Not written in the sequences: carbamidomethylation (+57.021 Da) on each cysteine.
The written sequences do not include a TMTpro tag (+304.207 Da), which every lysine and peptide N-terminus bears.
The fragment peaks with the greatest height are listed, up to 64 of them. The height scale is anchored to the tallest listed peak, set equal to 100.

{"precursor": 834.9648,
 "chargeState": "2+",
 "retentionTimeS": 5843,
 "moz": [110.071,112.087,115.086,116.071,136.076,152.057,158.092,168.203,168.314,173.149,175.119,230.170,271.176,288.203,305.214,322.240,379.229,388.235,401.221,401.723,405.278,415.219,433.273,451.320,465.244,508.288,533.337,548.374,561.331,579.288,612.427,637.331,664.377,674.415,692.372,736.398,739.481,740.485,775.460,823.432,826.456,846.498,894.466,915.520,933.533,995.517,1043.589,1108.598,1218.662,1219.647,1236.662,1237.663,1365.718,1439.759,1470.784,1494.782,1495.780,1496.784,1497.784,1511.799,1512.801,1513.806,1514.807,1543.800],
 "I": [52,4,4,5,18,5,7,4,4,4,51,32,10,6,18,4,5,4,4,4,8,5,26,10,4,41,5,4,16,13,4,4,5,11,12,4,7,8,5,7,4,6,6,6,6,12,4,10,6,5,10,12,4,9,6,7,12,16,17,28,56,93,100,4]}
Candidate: QQLTASVEGYLR [99%]
Molecular formula: C67[13C]7H122N18[15N]2O23
Monoisotopic mass: 1667.9167 Da
Precursor error: -1.0 ppm
Bonds covered: 11 of 11
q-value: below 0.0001
Protein match: Coiled-coil domain-containing protein 141 (CCDC141, Q6ZP82)
Location: 457-468
Measured neutral mass: 1667.915 Da
Marked peaks: 112.09 immonium R-NH3; 136.08 immonium Y; 158.09 y1-NH3; 175.12 y1; 271.18 y2-NH3; 288.20 y2; 305.21 tag ion; 405.28 a1; 433.27 b1; 508.29 y4; 533.34 a2; 561.33 b2; 637.33 y5; 674.42 b3; 736.40 y6; 775.46 b4; 823.43 y7; 826.46 prec-NH3++; 846.50 b5; 894.47 y8; 915.52 b6-H2O; 933.53 b6; 995.52 y9; 1108.60 y10; 1218.66 b9; 1236.66 y11; 1237.66 y11 isotope

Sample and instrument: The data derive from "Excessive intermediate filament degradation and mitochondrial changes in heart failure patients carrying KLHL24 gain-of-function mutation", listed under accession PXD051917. Sample from Homo sapiens. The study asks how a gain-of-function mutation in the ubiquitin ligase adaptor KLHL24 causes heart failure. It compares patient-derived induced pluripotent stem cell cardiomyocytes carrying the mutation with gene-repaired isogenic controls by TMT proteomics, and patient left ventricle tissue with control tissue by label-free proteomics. Enzymatic digestion was performed using trypsin. Measured on Orbitrap Exploris 480 (HCD).